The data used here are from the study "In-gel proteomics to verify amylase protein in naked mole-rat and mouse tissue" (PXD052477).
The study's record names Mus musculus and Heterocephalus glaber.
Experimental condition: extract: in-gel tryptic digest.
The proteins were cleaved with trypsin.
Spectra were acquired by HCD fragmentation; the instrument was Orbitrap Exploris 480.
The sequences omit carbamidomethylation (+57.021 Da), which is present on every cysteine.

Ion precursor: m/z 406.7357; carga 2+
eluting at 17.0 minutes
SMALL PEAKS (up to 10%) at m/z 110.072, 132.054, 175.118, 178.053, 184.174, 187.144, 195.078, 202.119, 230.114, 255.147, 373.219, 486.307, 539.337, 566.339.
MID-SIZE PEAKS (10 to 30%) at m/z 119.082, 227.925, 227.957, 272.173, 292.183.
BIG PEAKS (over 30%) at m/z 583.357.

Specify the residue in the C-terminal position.
It is arginine (R).

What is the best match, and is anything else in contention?
TQPLTPR (confident)

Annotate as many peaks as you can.
175.12 [y1], 272.17 [y2], 373.22 [y3], 486.31 [y4], 583.36 [y5], 292.18 [y5++], 230.11 [b2], 255.15 [y2-NH3], 566.34 [y5-NH3], 202.12 [a2]